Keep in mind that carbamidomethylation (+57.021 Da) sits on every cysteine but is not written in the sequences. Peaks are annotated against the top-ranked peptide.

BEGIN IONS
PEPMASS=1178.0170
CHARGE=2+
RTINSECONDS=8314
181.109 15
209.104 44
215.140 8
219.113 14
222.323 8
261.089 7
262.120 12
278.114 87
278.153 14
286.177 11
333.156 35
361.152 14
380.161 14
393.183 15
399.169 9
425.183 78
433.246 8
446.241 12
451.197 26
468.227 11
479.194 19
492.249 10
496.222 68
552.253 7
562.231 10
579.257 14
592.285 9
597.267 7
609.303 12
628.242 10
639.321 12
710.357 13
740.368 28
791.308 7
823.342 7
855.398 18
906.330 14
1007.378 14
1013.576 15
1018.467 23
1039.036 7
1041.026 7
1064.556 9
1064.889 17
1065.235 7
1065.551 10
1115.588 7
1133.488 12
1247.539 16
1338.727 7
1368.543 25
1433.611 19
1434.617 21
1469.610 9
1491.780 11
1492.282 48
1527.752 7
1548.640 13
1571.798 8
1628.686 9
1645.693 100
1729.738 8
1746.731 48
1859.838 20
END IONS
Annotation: {"278.153": "y(2) +MK", "393.183": "y(3) +D", "492.249": "y(4) +V", "639.321": "y(5) +F", "740.368": "y(6) +T", "855.398": "y(7) +D", "1018.467": "y(8) +Y", "1133.488": "y(9) +D", "1247.539": "y(10) +N", "1433.611": "y(11) +W", "1548.640": "y(12) +D", "1645.693": "y(13) +P", "823.342": "y(13)(2+)", "1746.731": "y(14) +T", "1859.838": "y(15) +I", "278.114": "b(2) +YN", "425.183": "b(3) +F", "496.222": "b(4) +A", "609.303": "b(5) +I", "710.357": "b(6) +T", "1628.686": "y(13)-NH3", "1729.738": "y(14)-NH3", "261.089": "b(2)-NH3", "479.194": "b(4)-NH3", "592.285": "b(5)-NH3", "468.227": "a(4)", "215.140": "int IT", "219.113": "int FA", "262.120": "int NF", "286.177": "int AIT", "333.156": "int NFA", "399.169": "int PDW", "433.246": "int FAIT", "446.241": "int NFAI", "628.242": "int PDWND", "791.308": "int PDWNDY", "1434.617": "y(11) M+1"}
Ranking:
1) YNFAITPDWNDYDTFVDMK 0.99
PTMs: none; Formula: C109H147N23O34S; Precursor mass error: -0.3 ppm; Explained intensity: 69%; Backbone bonds with an ion: 16 of 18; Source protein: Probable quinol oxidase subunit 1 (qoxB, Q99V37); Taxon: Staphylococcus aureus; Measured neutral mass: 2354.019 Da

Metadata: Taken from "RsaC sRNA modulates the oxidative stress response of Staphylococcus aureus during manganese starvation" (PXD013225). The sample was obtained from Staphylococcus aureus. The sample: material: cytoplasmic proteins; method: label-free nanoLC-MS/MS. The digesting enzyme was trypsin.